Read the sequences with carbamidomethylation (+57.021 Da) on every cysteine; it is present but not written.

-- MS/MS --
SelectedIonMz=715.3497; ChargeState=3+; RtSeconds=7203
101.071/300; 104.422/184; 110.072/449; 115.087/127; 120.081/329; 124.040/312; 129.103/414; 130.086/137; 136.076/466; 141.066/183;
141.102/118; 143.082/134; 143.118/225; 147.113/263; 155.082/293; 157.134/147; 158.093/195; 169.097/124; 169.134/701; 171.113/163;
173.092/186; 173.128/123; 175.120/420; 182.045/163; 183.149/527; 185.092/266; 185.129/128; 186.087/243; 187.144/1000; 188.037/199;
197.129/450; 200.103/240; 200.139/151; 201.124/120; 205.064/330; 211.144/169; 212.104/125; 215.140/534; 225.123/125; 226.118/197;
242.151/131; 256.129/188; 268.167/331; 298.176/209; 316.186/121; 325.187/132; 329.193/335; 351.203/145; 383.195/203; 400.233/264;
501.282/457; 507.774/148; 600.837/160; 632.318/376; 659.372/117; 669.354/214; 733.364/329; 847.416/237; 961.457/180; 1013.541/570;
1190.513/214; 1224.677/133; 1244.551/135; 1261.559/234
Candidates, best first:
* TLTTAAGAPVADNNNTMTAGPR - near certain, 99%
Calculated mass: 2143.0328 Da
Mass error: -2.6 ppm
Intensity explained: 42%
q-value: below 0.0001
Protein: Catalase (katA, P0A324)
Order not shown by the fragments: T1-L2, T4-V10, D12-N13, G20-P21
Peak annotations:
mz,ion
158.09,y(1)-NH3
175.12,y(1)
187.14,a(2)
197.13,b(2)-H2O
200.10,internal-AAG
215.14,b(2)
226.12,internal-GAP
268.17,internal-APV
298.18,b(3)-H2O
316.19,b(3)
325.19,internal-GAPV
329.19,y(3)
383.20,internal-PVAD
400.23,y(4)
501.28,y(5)
632.32,y(6)
669.35,b(8)-H2O
733.36,y(7)
847.42,y(8)
961.46,y(9)
1190.51,y(11)
1244.55,y(12)-NH3
1261.56,y(12)

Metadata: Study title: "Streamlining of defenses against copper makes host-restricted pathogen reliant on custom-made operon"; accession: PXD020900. Taxon: Bordetella bronchiseptica. Conditions of this sample: material: cells; medium: Stainer-Scholte medium. Proteins were proteolysed with trypsin. The experiment used Q Exactive as its mass spectrometer.